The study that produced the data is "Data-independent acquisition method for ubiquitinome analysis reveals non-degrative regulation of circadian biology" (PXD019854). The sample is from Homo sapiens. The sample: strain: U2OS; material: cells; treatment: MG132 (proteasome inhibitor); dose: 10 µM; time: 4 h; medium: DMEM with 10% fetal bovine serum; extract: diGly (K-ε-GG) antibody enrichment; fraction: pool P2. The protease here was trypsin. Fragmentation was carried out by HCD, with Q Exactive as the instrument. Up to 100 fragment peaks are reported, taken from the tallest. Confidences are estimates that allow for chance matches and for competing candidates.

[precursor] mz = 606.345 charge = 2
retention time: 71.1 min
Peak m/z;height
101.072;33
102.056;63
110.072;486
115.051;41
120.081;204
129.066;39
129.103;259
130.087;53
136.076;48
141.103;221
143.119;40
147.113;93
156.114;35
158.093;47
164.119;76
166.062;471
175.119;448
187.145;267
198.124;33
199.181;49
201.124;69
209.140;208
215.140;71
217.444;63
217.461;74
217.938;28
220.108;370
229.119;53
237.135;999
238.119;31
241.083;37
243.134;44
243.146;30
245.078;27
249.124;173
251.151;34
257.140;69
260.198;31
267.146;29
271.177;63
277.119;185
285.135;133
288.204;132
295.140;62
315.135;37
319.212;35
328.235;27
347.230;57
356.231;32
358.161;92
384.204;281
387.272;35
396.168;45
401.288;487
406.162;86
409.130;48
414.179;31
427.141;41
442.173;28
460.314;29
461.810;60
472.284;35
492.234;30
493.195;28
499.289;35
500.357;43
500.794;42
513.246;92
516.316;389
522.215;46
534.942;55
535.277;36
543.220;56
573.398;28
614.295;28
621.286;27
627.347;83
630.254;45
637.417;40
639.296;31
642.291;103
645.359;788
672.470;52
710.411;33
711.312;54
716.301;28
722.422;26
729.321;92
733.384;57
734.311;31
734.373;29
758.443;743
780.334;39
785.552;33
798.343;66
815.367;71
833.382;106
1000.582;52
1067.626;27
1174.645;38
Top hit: EC(+57.02)HLVILSLK
Posterior probability: 90%
Mods: carbamidomethylation on C2 | Formula: C54H94N14O15S | Monoisotopic mass: 1210.6744 Da | Matched intensity: 13% | Bond coverage: 8 of 9 | From protein: Nucleolus and neural progenitor protein (NEPRO, Q6NW34) | Position in protein: 45-54 | Residues whose order the peaks leave open: E1-C2
Fragment annotation:
102.056	a1+
110.072	immonium H
129.103	y1-H2O+
130.087	y1-NH3+
147.113	y1+
260.198	y2+
347.230	y3+
409.130	b3-H2O+
427.141	b3+
460.314	y4+
461.810	y8++
522.215	b4-H2O+
573.398	y5+
621.286	b5-H2O+
639.296	b5+
672.470	y6+
734.373	b6-H2O+
785.552	y7+